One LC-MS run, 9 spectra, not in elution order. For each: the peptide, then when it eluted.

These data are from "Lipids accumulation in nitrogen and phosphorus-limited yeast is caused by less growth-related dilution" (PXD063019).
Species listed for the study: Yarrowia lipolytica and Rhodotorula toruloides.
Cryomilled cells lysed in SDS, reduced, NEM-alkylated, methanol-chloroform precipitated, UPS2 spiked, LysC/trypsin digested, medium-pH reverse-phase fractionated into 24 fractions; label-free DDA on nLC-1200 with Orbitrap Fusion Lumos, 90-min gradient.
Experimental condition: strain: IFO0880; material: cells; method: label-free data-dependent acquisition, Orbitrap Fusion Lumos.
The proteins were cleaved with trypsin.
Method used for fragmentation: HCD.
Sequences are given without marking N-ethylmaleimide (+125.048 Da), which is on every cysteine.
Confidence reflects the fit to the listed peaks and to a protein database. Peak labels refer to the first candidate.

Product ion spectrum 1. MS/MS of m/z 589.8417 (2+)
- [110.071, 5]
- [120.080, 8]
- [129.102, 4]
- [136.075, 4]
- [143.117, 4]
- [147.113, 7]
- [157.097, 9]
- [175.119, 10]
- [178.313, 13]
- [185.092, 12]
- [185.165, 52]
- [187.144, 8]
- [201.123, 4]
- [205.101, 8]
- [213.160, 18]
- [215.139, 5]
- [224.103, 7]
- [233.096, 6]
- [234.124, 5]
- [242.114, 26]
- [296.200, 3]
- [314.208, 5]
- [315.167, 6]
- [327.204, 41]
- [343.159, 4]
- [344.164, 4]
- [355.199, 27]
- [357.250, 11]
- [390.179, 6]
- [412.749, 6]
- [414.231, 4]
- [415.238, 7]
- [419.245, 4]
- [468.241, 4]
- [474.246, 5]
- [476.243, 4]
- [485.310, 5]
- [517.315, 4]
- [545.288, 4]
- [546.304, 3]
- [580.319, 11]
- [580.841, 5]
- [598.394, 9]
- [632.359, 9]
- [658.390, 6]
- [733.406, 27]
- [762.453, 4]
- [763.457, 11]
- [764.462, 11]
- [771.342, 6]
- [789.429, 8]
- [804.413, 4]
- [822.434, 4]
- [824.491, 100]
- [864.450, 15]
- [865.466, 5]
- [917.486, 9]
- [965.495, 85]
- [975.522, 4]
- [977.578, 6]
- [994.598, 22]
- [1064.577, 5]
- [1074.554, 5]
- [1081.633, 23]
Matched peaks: 147.113 y1, 357.250 y3, 485.310 y5, 598.394 y6, 824.491 y8, 412.749 y8^2, 994.598 y10, 1081.633 y11, 185.092 b2, 242.114 b3, 355.199 b4, 822.434 b9, 129.102 y1-18, 977.578 y10-17, 224.103 b3-18, 157.097 a2, 327.204 a4, 580.841 precursor-18^2
Candidates, best first:
- PSGLPELGAPLK: 99%
Eluted at 62.2 min

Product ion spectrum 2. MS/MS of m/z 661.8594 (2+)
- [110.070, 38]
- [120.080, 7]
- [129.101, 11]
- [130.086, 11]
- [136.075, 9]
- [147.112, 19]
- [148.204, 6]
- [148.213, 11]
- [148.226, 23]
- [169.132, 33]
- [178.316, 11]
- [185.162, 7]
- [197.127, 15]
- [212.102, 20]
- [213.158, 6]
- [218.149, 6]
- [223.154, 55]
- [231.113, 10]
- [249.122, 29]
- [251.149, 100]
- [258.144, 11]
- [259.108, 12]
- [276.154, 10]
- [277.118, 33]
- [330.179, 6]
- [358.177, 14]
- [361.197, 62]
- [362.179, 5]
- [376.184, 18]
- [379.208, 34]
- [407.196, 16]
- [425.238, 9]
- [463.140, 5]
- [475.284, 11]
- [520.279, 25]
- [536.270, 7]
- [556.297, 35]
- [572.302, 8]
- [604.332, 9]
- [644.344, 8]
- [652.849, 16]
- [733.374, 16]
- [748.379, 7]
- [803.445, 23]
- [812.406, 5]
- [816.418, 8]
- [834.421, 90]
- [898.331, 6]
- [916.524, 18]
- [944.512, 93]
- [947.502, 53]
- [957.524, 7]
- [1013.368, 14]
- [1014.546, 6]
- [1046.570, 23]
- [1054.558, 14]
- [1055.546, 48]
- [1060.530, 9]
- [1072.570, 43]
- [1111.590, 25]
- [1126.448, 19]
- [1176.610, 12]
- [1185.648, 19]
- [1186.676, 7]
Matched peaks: 147.112 y1, 276.154 y2, 407.196 y3, 520.279 y4, 748.379 y6, 944.512 y8, 1072.570 y9, 1185.648 y10, 251.149 b2, 379.208 b3, 803.445 b7, 916.524 b8, 1176.610 b10, 129.101 y1-18, 130.086 y1-17, 258.144 y2-18, 1054.558 y9-18, 1055.546 y9-17, 361.197 b3-18, 362.179 b3-17, 223.154 a2, 652.849 precursor-18^2, 169.132 PV-28 internal, 197.127 PV internal, 213.158 VL internal, 425.238 PVLD internal, 110.070 Imm-H
Candidates, best first:
- HLQPVLDIMEK: 99%
Eluted at 59.8 min

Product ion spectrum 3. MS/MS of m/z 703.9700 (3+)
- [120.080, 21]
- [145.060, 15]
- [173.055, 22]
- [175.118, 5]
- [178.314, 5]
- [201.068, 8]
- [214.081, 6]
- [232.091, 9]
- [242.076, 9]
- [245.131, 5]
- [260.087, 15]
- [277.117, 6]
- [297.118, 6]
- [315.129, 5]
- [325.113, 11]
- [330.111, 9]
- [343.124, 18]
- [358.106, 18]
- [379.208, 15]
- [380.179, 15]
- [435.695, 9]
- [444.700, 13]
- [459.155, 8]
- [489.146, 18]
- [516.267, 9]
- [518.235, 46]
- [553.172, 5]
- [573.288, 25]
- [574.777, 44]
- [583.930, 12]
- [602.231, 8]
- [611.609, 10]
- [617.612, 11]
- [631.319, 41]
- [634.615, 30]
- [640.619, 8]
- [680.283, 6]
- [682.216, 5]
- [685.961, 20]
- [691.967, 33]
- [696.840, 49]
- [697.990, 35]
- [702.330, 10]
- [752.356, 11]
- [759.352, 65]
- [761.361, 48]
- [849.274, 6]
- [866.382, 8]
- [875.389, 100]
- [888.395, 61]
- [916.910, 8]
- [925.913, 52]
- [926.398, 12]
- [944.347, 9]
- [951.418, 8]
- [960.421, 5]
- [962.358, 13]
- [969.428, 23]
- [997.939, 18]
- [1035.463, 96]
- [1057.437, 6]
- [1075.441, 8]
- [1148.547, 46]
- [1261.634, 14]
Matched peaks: 175.118 y1, 379.208 y3, 516.267 y4, 573.288 y5, 702.330 y6, 759.352 y7, 380.179 y7^2, 888.395 y8, 444.700 y8^2, 1035.463 y9, 518.235 y9^2, 1148.547 y10, 574.777 y10^2, 1261.634 y11, 631.319 y11^2, 696.840 y12^2, 761.361 y13^2, 875.389 y14^2, 925.913 y15^2, 617.612 y15^3, 969.428 y16^2, 997.939 y17^2, 173.055 b2, 260.087 b3, 849.274 b7, 962.358 b8, 1075.441 b9, 435.695 y8-18^2, 752.356 y13-18^2, 866.382 y14-18^2, 916.910 y15-18^2, 960.421 y16-18^2, 242.076 b3-18, 343.124 b4-18, 944.347 b8-18, 1057.437 b9-18, 145.060 a2, 232.091 a3, 245.131 ML internal, 277.117 FE internal, 330.111 TC internal, 358.106 CE internal, 459.155 TCE internal, 489.146 CEM internal, 602.231 CEML internal, 120.080 Imm-F
Candidates, best first:
- N[Deamidated]GSTCEMLLFEGEGHGFR: 85%
- N[Deamidated]GSTCEMILFEGEGHGFR: 10%
The sequence fits with Ile and with Leu.
Eluted at 82.0 min

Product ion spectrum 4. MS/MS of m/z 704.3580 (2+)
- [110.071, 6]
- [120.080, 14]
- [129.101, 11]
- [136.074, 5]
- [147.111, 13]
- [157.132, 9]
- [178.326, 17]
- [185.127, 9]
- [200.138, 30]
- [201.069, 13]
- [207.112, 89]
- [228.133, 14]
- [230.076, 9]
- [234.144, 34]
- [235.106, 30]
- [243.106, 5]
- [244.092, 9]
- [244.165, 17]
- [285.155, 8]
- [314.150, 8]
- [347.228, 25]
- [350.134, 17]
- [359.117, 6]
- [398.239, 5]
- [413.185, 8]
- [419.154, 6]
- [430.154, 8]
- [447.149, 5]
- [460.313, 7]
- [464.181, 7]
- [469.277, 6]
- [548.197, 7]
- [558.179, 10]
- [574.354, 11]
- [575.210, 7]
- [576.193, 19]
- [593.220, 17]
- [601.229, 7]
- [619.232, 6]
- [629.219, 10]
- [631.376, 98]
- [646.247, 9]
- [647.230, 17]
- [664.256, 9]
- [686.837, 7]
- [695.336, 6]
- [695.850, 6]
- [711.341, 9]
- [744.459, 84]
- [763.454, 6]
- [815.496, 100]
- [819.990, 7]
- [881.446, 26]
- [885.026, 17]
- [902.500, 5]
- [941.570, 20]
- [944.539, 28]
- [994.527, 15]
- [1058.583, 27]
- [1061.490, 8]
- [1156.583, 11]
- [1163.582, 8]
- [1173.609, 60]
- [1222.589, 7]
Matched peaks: 147.111 y1, 234.144 y2, 347.228 y3, 460.313 y4, 574.354 y5, 631.376 y6, 744.459 y7, 815.496 y8, 944.539 y9, 1058.583 y10, 1173.609 y11, 235.106 b2, 350.134 b3, 464.181 b4, 593.220 b5, 664.256 b6, 1061.490 b10, 129.101 y1-18, 447.149 b4-17, 575.210 b5-18, 576.193 b5-17, 646.247 b6-18, 647.230 b6-17, 207.112 a2, 695.850 precursor-17^2, 157.132 AL-28 internal, 185.127 AL internal, 200.138 NI-28 internal, 228.133 NI internal, 230.076 DN internal, 244.092 NE internal, 285.155 LGN internal, 359.117 DNE internal, 398.239 LGNI internal, 430.154 DNEA internal, 120.080 Imm-F
Candidates, best first:
- SFDNEALGNILSK: 99%
Eluted at 67.2 min

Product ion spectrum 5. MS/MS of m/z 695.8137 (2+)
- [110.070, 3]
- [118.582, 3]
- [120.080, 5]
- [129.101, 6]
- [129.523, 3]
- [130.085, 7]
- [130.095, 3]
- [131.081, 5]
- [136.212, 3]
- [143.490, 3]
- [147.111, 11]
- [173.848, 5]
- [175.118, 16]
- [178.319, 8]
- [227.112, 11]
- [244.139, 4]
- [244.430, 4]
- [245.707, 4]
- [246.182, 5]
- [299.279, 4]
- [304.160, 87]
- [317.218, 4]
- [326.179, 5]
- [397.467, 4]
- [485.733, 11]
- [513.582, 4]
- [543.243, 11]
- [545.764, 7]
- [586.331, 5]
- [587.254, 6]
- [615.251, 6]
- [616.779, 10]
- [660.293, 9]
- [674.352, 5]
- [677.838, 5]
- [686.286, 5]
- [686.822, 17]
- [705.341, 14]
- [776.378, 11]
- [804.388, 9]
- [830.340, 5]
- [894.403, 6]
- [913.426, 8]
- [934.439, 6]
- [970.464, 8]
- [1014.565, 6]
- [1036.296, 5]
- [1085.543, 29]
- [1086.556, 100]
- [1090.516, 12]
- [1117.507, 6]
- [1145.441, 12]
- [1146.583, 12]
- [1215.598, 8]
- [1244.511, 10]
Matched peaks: 147.111 y1, 246.182 y2, 317.218 y3, 705.341 y7, 776.378 y8, 913.426 y9, 970.464 y10, 485.733 y10^2, 543.243 y11^2, 616.779 y12^2, 660.293 y13^2, 615.251 b6, 686.286 b7, 1145.441 b12, 1244.511 b13, 129.101 y1-18, 130.085 y1-17, 131.081 a2, 587.254 a6, 110.070 Imm-H, 120.080 Imm-F
Candidates, best first:
- ASFDGHAGESDAVK: 99%
Eluted at 33.6 min

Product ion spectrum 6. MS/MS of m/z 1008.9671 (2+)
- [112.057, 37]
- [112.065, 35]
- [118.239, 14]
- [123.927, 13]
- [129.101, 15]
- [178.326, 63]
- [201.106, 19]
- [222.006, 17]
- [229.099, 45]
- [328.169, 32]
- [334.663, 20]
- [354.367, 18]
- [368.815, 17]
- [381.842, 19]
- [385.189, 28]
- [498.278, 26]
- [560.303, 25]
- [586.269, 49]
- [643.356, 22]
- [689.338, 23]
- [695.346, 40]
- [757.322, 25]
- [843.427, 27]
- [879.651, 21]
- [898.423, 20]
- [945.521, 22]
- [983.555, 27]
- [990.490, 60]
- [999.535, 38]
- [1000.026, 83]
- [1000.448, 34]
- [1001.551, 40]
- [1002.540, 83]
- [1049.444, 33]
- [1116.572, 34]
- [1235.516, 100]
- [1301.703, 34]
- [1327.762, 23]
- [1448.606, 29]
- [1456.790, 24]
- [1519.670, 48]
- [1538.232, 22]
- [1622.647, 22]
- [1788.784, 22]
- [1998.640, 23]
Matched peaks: 586.269 y4, 757.322 y6, 1049.444 y8, 1235.516 y9, 1448.606 y11, 1519.670 y12, 229.099 b2, 328.169 b3, 385.189 b4, 498.278 b5, 129.101 y1-18, 201.106 a2, 1000.448 precursor-17^2
Candidates, best first:
- PMVGIANVWYEGNPCNK: 99%
Eluted at 80.6 min

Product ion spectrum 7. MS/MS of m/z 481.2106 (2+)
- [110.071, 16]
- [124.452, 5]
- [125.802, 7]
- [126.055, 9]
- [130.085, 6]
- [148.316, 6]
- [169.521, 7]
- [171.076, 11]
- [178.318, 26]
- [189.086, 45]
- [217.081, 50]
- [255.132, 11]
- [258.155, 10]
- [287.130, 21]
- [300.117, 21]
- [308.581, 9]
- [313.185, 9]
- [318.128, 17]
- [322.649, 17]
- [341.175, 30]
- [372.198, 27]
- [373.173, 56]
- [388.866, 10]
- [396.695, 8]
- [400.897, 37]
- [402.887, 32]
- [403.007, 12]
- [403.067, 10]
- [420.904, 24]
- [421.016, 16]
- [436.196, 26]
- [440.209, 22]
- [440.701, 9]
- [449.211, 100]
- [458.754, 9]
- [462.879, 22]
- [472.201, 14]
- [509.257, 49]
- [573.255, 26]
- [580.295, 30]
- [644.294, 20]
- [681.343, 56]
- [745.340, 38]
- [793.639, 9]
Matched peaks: 436.196 y3, 573.255 y4, 287.130 y4^2, 644.294 y5, 322.649 y5^2, 745.340 y6, 373.173 y6^2, 217.081 b2, 318.128 b3, 258.155 y2-64, 372.198 y3-64, 509.257 y4-64, 255.132 y4-64^2, 580.295 y5-64, 681.343 y6-64, 341.175 y6-64^2, 300.117 b3-18, 189.086 a2, 449.211 precursor-64^2, 472.201 precursor-18^2, 110.071 Imm-H
Candidates, best first:
- SETAHNM[Oxidation]R: 98%
Eluted at 15.3 min

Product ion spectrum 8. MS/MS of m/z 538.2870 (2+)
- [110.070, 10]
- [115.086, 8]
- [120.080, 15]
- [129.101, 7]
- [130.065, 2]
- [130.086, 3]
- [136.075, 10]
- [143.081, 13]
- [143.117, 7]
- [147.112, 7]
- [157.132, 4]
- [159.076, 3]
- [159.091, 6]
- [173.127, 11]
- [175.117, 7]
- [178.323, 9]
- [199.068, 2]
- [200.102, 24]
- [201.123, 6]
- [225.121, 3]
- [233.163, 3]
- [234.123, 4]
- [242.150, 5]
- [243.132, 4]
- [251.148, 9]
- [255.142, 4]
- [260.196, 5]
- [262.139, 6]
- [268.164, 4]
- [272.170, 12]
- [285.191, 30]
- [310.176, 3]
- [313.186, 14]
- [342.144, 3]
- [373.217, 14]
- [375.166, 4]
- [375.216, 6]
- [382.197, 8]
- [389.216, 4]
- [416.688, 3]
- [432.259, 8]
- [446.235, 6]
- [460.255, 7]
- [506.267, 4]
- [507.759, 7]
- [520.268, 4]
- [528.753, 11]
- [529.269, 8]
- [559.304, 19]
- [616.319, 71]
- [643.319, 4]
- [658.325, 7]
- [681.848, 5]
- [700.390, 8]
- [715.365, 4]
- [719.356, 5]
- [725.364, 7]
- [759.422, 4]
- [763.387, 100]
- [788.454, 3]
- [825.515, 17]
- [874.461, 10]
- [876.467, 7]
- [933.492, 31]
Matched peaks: 175.117 y1, 272.170 y2, 373.217 y3, 616.319 y5, 763.387 y6, 382.197 y6^2, 876.467 y7, 933.492 y8, 143.081 b2, 200.102 b3, 313.186 b4, 460.255 b5, 255.142 y2-17, 115.086 a2, 285.191 a4, 432.259 a5, 242.150 AGL internal, 389.216 AGLF internal, 120.080 Imm-F, 159.091 Imm-W
Candidates, best first:
- AAGLFGWTPR: 99%
Eluted at 68.4 min

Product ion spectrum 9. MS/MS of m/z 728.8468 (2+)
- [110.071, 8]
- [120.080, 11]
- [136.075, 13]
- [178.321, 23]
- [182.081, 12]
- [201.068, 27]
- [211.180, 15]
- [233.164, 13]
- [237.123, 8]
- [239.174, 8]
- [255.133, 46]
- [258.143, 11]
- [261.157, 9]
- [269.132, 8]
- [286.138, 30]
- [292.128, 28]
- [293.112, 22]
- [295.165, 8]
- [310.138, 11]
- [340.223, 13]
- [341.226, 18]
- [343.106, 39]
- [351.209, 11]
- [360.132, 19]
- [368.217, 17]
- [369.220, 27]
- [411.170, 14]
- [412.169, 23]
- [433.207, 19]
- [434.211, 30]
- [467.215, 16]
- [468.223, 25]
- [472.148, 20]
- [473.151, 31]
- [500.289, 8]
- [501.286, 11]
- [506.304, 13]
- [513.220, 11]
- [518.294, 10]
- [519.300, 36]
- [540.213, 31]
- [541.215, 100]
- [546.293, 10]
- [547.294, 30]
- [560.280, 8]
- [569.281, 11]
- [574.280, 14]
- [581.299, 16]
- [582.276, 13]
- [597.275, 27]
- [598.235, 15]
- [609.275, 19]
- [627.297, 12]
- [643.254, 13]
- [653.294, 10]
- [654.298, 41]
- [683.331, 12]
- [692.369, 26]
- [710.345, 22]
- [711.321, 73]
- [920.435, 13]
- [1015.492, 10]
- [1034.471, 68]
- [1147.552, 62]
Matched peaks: 182.081 y1, 310.138 y2, 506.304 b5, 692.369 b7, 920.435 b8, 1034.471 b9, 1147.552 b10, 574.280 b10^2, 292.128 y2-18, 293.112 y2-17, 110.071 Imm-H, 136.075 Imm-Y
Candidates, best first:
- HLGVVGECNIQY: 99%
Eluted at 65.5 min